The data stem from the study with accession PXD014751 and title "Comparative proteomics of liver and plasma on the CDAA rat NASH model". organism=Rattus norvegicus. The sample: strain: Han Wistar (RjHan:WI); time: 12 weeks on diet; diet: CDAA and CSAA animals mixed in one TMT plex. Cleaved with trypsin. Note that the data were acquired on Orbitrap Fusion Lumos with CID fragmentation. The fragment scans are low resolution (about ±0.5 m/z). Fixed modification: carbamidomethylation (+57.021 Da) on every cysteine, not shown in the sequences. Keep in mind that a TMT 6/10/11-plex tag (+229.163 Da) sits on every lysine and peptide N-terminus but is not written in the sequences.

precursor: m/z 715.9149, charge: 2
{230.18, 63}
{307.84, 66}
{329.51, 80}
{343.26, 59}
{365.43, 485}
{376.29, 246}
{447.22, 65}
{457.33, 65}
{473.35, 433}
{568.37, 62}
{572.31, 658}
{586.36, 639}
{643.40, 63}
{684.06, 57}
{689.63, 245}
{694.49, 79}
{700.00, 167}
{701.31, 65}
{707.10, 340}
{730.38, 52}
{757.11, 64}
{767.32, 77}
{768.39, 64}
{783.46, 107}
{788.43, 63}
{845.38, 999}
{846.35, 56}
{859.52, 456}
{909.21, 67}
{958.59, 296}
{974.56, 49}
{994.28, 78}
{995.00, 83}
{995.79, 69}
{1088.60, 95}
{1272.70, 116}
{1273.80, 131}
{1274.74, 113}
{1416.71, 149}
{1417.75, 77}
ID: LNDASDLPK
Estimated confidence: confident
Elemental formula: C57[13C]8H109N13[15N]2O20
Theoretical neutral mass: 1429.8182 Da
Matched intensity: 65%
Cleavages seen: 8 of 8
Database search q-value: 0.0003
Protein match: Saccharopine dehydrogenase-like oxidoreductase (Sccpdh, Q6AY30)
Protein positions: 386-394
Precursor neutral mass: 1429.815 Da
Termini: one end was not made by the enzyme
Assigned peaks: 343.26 = b1, 376.29 = y1, 457.33 = b2, 473.35 = y2, 568.37 = y3-18, 572.31 = b3, 586.36 = y3, 643.40 = b4, 701.31 = y4, 707.10 = precursor-18(2+), 730.38 = b5, 788.43 = y5, 845.38 = b6, 846.35 = b6 M+1, 859.52 = y6, 958.59 = b7, 974.56 = y7, 1088.60 = y8